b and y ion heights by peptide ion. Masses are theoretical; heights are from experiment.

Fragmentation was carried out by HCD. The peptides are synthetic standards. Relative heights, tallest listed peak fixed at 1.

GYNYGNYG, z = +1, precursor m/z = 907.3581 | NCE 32
221.092 [0.40] b2
239.103 [0.18] y2
335.135 [1.00] b3
498.198 [0.22] b4
555.220 [0.09] b5
832.326 [0.06] b7

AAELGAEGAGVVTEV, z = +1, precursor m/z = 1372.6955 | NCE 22
513.267 [0.07] b6
603.335 [0.03] y6
642.309 [0.10] b7
674.372 [0.06] y7
699.331 [0.11] b8
731.393 [0.28] y8
770.368 [0.42] b9
827.389 [0.28] b10
860.436 [0.14] y9
926.458 [1.00] b11
931.473 [0.05] y10
988.495 [0.11] y11
1025.526 [0.98] b12
1101.579 [0.08] y12
1126.574 [0.28] b13
1230.621 [0.05] y13
1255.616 [0.38] b14

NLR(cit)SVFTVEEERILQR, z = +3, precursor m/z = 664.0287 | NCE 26
228.134 [0.21] b2
385.219 [0.07] b3
407.748 [0.01] y6++
472.251 [0.02] b4
536.791 [0.02] y8++
586.325 [0.03] y9++
636.849 [0.10] y10++
710.383 [0.35] y11++
759.917 [0.17] y12++
803.433 [1.00] y13++
881.976 [0.52] y14++

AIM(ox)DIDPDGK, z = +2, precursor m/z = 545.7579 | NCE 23
185.128 [0.36] b2
204.134 [0.12] y2
332.164 [0.21] b3
416.214 [0.42] y4
447.191 [0.13] b4
453.697 [1.00] y8++
510.239 [0.19] y9++
531.241 [0.26] y5
560.275 [0.09] b5
644.325 [0.11] y6
675.302 [0.14] b6
759.352 [0.46] y7
887.382 [0.02] b8
906.387 [0.95] y8

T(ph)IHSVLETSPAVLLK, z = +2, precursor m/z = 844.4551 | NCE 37
147.113 [0.91] y1
260.197 [0.95] y2
373.281 [0.73] y3
472.349 [0.29] y4
640.439 [0.97] y6
697.406 [0.35] y13++
727.471 [0.32] y7
828.519 [0.36] y8
957.562 [0.51] y9
1070.646 [0.91] y10
1169.714 [0.48] y11
1216.561 [0.10] b11
1256.746 [1.00] y12
1393.805 [0.13] y13

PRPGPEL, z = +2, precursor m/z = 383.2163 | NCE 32
132.102 [0.25] y1
204.621 [0.06] b4++
253.148 [0.20] b5++
254.161 [0.66] b2
317.669 [0.09] b6++
351.214 [0.02] b3
358.197 [0.10] y3
408.235 [1.00] b4
415.219 [0.05] y4
512.271 [0.11] y5
634.331 [0.38] b6
668.373 [0.07] y6

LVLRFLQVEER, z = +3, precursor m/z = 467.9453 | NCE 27
175.119 [0.02] y1
213.160 [0.08] b2
304.162 [0.06] y2
433.204 [0.06] y3
532.273 [0.10] y4
538.796 [0.04] y8++
595.338 [1.00] y9++
629.413 [0.02] b5
644.872 [0.29] y10++
660.331 [0.04] y5
742.497 [0.03] b6
870.556 [0.03] b7

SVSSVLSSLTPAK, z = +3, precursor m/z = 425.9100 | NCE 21
147.113 [0.02] y1
187.108 [1.00] b2
218.150 [0.05] y2
274.140 [0.52] b3
315.203 [0.07] y3
361.172 [0.05] b4
416.250 [0.11] y4
460.240 [0.10] b5
529.334 [0.05] y5
573.324 [0.05] b6
616.366 [0.08] y6
703.398 [0.20] y7